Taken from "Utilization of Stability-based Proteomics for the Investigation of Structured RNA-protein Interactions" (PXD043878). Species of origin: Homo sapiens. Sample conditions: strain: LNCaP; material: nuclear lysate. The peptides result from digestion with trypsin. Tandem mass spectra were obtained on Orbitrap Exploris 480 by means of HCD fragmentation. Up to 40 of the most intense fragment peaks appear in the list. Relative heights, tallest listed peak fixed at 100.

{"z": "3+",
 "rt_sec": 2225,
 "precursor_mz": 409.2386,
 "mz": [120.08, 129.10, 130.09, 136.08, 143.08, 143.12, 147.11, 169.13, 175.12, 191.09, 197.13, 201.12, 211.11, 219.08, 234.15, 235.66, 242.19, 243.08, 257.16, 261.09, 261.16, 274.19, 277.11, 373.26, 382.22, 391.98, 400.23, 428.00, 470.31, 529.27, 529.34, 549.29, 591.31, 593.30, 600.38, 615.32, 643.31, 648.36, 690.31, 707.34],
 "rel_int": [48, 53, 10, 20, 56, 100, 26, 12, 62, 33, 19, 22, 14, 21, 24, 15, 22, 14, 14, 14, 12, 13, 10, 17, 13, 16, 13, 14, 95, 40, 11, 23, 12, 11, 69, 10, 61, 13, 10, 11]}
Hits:
* RAATENIPVVR | 0.99
Error: +0.1 ppm; Explained intensity: 33%; Cleavages seen: 7 of 10; Source protein: Parafibromin (CDC73, Q6P1J9); Neutral mass: 1224.694 Da; Residues the ladder does not order: R1-T4
Peaks accounted for:
- y1, 175.12
- y4 2+, 235.66
- y2-NH3, 257.16
- y2, 274.19
- y3, 373.26
- b4-H2O, 382.22
- b4, 400.23
- y4, 470.31
- b5, 529.27
- a6, 615.32
- b6, 643.31